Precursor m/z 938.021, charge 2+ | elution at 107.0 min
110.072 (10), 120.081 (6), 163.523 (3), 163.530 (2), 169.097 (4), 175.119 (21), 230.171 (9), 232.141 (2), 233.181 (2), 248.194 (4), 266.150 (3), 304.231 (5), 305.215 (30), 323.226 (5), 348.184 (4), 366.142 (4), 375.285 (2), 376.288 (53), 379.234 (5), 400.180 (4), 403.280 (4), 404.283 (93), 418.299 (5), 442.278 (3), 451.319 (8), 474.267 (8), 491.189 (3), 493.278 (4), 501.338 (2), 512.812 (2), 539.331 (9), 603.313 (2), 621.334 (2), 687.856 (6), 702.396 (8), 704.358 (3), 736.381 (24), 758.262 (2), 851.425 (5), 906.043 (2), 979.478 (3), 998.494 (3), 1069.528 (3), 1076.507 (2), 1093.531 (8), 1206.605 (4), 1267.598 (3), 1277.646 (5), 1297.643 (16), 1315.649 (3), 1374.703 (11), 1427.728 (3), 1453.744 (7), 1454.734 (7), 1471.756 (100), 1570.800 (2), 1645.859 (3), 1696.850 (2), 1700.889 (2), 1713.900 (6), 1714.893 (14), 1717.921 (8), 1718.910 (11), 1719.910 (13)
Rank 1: [+304.2071]-VPPAINQFTQ[+0.9840]ALDR, probability 0.99
Modified residues: a TMTpro tag on the N-terminus and deamidation on Q10 | Molecular formula: C78[13C]7H136N20[15N]2O25 | Intensity explained: 68% | Cleavages seen: 11 of 13 | From protein: Large ribosomal subunit protein eL8 (RPL7A, P62424) | Position in protein: 76-89 | Protein's organism: Homo sapiens
Assignments: y13 at 1471.756 | b1 at 404.283 | a1 at 376.288 | tag ion at 305.215 | y13²⁺ at 736.381 | y1 at 175.119 | y12 at 1374.703 | y9 at 1093.531 | y4 at 474.267 | y13-NH3 at 1454.734 | y13-H2O at 1453.744 | y12²⁺ at 687.856 | F immonium at 120.081 | y7 at 851.425 | y11 at 1277.646 | internal PPAI at 379.234 | internal PPAIN at 493.278 | y10 at 1206.605 | internal PA at 169.097 | y8 at 979.478 | y6 at 704.358 | internal PPA at 266.150 | b2 at 501.338 | y5 at 603.313 | y9-NH3 at 1076.507 | internal PPAINQ at 621.334

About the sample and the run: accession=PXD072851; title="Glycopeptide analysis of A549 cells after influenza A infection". Recorded for this sample: organism: Homo sapiens; influenza A virus; strain: A549; material: cells; fraction: F13. The protease used was trypsin. Spectra were acquired by HCD fragmentation.